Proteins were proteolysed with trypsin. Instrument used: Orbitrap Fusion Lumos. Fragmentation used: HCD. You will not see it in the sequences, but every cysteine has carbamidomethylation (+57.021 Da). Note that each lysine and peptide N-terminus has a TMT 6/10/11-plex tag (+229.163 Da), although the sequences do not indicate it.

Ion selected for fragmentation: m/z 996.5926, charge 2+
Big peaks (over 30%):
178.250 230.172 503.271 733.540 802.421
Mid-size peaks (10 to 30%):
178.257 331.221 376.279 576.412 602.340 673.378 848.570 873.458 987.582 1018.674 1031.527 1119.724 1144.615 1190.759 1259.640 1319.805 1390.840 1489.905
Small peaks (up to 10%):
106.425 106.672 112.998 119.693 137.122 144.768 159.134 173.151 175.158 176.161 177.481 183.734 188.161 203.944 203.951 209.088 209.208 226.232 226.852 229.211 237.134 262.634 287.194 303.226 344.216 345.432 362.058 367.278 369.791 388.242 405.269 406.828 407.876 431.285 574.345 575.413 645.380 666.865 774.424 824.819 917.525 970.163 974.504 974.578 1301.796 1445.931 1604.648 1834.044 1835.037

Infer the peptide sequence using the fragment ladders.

The precursor ion at m/z 996.5926 carries charge 2+, so its neutral mass is 1991.171 Da.

y ladder as read from the C-terminus, with water plus a proton (19.018) as the base:
y1 376.279: +357.261 = K(+229.16)
y2 733.540: +357.261 = K(+229.16)
y3 848.570: +115.030 = D
y5 1018.674: +170.104 = a mass that would fit A + V, or G + L/I
y6 1119.724: +101.050 = T
y7 1190.759: +71.035 = A
y8 1319.805: +129.046 = E
y9 1390.840: +71.035 = A
y10 1489.905: +99.065 = V
Interval from the last y ion to the full peptide (MH+): 502.27 = a mass that would fit C(+57.02) + L/I, or S + W, after taking off the terminal +229.16

b series, read from the N-terminus, starting from a proton (1.007):
b1 331.221: +330.214 = T with the terminal +229.16
b2 388.242: +57.021 = G
b3 503.271: +115.029 = D
b4 602.340: +99.069 = V
b5 673.378: +71.038 = A
b6 802.421: +129.043 = E
b7 873.458: +71.037 = A
b8 974.504: +101.046 = T
b9 1031.527: +57.023 = G
b10 1144.615: +113.088 = L/I
b11 1259.640: +115.025 = D
Step from the final b ion to the whole peptide (MH+ - H2O): 714.53 = tentatively K(+229.16) + K(+229.16)

Assigned peptide TGDVAEATGIDKK, theoretical mass 1991.151 Da. These steps cannot tell L from I.

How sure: 99%
Ion assignments:
| m/z | ion |
|---|---|
| 230.172 | cleaved tag |
| 303.226 | a1 |
| 331.221 | b1 |
| 376.279 | y1 |
| 388.242 | b2 |
| 503.271 | b3 |
| 574.345 | a4 |
| 602.340 | b4 |
| 645.380 | a5 |
| 673.378 | b5 |
| 733.540 | y2 |
| 774.424 | a6 |
| 802.421 | b6 |
| 848.570 | y3 |
| 873.458 | b7 |
| 974.504 | b8 |
| 987.582 | prec-H2O++ |
| 1018.674 | y5 |
| 1031.527 | b9 |
| 1119.724 | y6 |
| 1144.615 | b10 |
| 1190.759 | y7 |
| 1259.640 | b11 |
| 1301.796 | y8-H2O |
| 1319.805 | y8 |
| 1390.840 | y9 |
| 1489.905 | y10 |